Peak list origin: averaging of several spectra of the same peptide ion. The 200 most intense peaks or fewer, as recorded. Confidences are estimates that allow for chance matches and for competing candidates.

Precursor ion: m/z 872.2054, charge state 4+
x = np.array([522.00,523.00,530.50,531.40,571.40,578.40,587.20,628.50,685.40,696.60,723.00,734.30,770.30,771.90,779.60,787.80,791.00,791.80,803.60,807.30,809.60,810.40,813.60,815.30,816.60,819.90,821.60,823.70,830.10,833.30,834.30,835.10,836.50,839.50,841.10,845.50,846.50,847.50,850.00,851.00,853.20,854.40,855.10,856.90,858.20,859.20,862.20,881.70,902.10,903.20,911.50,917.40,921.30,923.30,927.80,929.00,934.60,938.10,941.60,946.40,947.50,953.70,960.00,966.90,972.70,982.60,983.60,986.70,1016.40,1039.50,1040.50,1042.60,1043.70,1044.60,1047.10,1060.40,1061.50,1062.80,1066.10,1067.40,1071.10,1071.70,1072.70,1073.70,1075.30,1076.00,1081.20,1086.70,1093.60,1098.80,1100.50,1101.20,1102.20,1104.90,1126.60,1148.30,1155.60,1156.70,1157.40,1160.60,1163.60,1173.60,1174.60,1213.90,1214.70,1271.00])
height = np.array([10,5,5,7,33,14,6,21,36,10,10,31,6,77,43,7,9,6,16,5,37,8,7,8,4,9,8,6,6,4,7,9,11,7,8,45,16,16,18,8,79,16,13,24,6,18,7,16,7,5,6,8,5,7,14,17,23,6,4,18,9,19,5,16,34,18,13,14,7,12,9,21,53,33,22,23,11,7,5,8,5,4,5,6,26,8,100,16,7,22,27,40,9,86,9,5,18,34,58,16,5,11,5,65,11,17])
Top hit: HIQNPSAAELVHFLFGPLDLIINTC[+57.0215]GGPDLAR
Probability correct: 99%
Modifications: carbamidomethylation on C25
Monoisotopic mass: 3484.7925 Da
Order not shown by the fragments: H1-V11, H12-F13, P17-L18, D19-L20, P28-L30
Labelled peaks: 571.40 (y(5)), 628.50 (y(6)), 685.40 (y(7)), 723.00 (b(13)(2+)), 734.30 (b(20)(3+)), 771.90 (b(21)(3+)), 779.60 (b(14)(2+)), 845.50 (y(8)), 846.50 (y(8) iso1), 853.20 (b(15)(2+)), 881.70 (b(16)(2+)), 946.40 (y(9)), 947.50 (y(9) iso1), 972.70 (b(27)(3+)), 986.70 (b(18)(2+)), 1060.40 (y(10)), 1081.20 (b(30)(3+)), 1104.90 (b(31)(3+)), 1157.40 (b(21)(2+)), 1160.60 (b(11)), 1173.60 (y(11)), 1174.60 (y(11) iso1), 1213.90 (b(22)(2+)), 1271.00 (b(23)(2+))

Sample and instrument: Taxonomy: Rattus norvegicus. MS2 fragmentation method: CID. The fragment scans are low resolution (about ±0.5 m/z).